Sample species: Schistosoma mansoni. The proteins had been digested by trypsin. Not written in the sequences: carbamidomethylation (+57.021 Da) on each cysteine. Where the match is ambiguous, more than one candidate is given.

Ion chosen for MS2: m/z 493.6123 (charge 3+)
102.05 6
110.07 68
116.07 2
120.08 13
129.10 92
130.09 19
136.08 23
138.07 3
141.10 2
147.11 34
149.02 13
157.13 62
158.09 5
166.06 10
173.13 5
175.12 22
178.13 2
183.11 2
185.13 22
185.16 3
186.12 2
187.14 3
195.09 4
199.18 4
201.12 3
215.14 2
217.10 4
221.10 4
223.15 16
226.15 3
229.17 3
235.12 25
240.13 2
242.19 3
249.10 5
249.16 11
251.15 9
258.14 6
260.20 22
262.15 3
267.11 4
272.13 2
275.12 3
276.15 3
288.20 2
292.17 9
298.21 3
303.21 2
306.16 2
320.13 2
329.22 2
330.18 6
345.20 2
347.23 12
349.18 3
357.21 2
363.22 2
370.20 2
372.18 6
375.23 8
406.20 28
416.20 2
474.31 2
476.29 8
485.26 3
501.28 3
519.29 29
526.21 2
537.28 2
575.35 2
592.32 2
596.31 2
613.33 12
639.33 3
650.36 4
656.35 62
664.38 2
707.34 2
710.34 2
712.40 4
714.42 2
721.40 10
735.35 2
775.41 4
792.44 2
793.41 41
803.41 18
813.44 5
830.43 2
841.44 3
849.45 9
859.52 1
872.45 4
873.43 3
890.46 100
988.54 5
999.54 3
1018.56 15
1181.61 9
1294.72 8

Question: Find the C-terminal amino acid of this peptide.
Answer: R, arginine.

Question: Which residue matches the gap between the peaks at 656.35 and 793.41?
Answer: Here the gap is 137.06, a match for histidine (H) with its residue mass of 137.06.

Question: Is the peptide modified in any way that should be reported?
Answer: No, none.

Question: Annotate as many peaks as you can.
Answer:
175.12,y1 +R
262.15,y2 +S
349.18,y3 +S
406.20,y4 +G
519.29,y5 +I
656.35,y6 +H
793.41,y7 +H
890.46,y8 +P
1018.56,y9 +K
1181.61,y10 +Y
185.13,b2 +AI
298.21,b3 +L
158.09,y1-NH3
501.28,y5-H2O
639.33,y6-NH3
872.45,y8-H2O
873.43,y8-NH3
157.13,a2
223.15,int. HI-CO
226.15,int. KP
235.12,int. PH
240.13,int. IGS-H2O
251.15,int. HI
258.14,int. IGS
275.12,int. HH
292.17,int. YK
363.22,int. KPH
372.18,int. PHH
485.26,int. PHHI
110.07,imm H
136.08,imm Y

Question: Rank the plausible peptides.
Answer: AILYKPHHIGSSR, 0.99

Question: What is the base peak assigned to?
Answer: m/z 890.46 is due to y8, that is, the last 8 residues (PHHIGSSR), charge 1+.

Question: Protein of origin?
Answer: Putative heterogeneous nuclear ribonucleoprotein (A0A3Q0KG14), residues 165 to 177.